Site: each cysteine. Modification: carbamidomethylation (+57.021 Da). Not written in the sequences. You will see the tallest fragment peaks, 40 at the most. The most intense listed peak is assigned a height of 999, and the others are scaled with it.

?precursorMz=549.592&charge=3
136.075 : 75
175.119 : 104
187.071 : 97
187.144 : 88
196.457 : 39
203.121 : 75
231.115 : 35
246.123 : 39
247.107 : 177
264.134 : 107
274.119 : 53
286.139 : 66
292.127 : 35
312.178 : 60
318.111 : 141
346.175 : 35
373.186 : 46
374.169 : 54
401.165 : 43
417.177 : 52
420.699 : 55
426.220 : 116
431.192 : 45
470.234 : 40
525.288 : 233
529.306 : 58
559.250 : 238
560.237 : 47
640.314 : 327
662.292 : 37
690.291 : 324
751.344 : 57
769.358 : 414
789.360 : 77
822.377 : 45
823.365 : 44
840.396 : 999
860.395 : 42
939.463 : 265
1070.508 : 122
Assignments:
| m/z | ion |
|---|---|
| 175.119 | y1 +R |
| 312.178 | y2 +H |
| 426.220 | y3 +N |
| 525.288 | y4 +V |
| 640.314 | y5 +D |
| 769.358 | y6 +E |
| 840.396 | y7 +A |
| 420.699 | y7 2+ |
| 939.463 | y8 +V |
| 470.234 | y8 2+ |
| 1070.508 | y9 +M |
| 292.127 | b2 +QY |
| 751.344 | y6-H2O |
| 822.377 | y7-H2O |
| 823.365 | y7-NH3 |
| 274.119 | b2-H2O |
| 373.186 | b3-H2O |
| 374.169 | b3-NH3 |
| 431.192 | b4-NH3 |
| 559.250 | b5-H2O |
| 560.237 | b5-NH3 |
| 690.291 | b6-H2O |
| 789.360 | b7-H2O |
| 860.395 | b8-H2O |
| 264.134 | a2 |
| 187.071 | internal GE |
| 203.121 | internal MV-CO |
| 231.115 | internal MV |
| 286.139 | internal VGE |
| 318.111 | internal GEM |
| 417.177 | internal VGEM |
| 136.075 | immonium Y |
Proposed peptide: QYVGEMVAEDVNHR
How sure: near certain
Modified residues: none
Elemental formula: C69H107N21O24S
Theoretical neutral mass: 1645.7519 Da
Intensity explained: 90%
Bond coverage: 10 of 13
Measured neutral mass: 1645.754 Da

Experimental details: The sample analysed here came from Sordaria macrospora. Sample conditions: strain: R19027 (wild type); genotype: wild type; genome: PRJNA391581; material: mycelium; time: 7 days; medium: BMM liquid medium; method: trypsin digestion, pH 8. The peptides come from proteins digested with trypsin.